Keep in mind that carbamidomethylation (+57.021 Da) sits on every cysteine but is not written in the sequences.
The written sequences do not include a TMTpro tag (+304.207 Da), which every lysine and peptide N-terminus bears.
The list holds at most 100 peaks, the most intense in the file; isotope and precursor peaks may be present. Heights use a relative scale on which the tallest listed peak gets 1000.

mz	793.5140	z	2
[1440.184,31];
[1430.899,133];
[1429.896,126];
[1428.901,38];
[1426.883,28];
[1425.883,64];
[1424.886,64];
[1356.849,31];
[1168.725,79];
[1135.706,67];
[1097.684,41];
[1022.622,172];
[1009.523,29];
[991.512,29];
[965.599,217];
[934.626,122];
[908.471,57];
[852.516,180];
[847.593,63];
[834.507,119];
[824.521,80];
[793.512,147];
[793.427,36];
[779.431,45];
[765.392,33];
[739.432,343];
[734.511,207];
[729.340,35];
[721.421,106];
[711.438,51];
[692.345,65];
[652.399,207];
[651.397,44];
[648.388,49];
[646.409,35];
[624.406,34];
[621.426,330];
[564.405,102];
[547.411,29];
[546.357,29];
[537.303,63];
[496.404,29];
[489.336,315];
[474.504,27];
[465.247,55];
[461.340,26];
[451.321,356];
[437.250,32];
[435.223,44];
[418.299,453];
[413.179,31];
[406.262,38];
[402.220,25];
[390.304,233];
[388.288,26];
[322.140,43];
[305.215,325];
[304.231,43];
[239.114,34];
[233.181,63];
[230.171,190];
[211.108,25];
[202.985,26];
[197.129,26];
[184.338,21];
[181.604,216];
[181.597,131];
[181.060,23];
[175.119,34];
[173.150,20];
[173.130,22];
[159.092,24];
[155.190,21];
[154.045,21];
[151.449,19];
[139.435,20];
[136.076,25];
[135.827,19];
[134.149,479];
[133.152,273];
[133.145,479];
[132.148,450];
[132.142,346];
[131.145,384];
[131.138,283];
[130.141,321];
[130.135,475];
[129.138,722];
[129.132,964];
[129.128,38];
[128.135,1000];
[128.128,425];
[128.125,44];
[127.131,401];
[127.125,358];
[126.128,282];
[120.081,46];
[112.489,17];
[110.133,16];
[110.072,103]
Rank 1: IAYSLLGLK, confident
Error: +2.2 ppm; Matched intensity: 83%; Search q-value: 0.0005; From protein: Ephrin type-A receptor 2 (Epha2, Q03145); Position in protein: 959-967; Taxon: Mus musculus
Fragment matches: 126.128 reporter; 127.125 reporter; 127.131 reporter; 128.125 reporter; 128.128 reporter; 128.135 reporter; 129.128 reporter; 129.132 reporter; 129.138 reporter; 130.135 reporter; 130.141 reporter; 131.138 reporter; 131.145 reporter; 132.142 reporter; 132.148 reporter; 133.145 reporter; 133.152 reporter; 134.149 reporter; 136.076 immonium Y; 305.215 tag ion; 322.140 internal AYS; 390.304 a1; 418.299 b1; 435.223 internal AYSL; 451.321 y1; 461.340 a2; 489.336 b2; 564.405 y2; 621.426 y3; 624.406 a3; 652.399 b3; 711.438 a4; 721.421 b4-H2O; 734.511 y4; 739.432 b4; 793.512 prec++; 824.521 a5; 834.507 b5-H2O; 847.593 y5; 852.516 b5; 934.626 y6; 965.599 b6; 1022.622 b7; 1097.684 y7; 1135.706 b8; 1168.725 y8

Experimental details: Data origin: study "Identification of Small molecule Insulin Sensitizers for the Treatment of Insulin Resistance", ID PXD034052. Source organism: Mus musculus. Sample details: multiplex: pooled TMTpro-16plex channels of mixed experimental conditions. Protease used: trypsin. Spectra from Orbitrap Eclipse, fragmentation method HCD.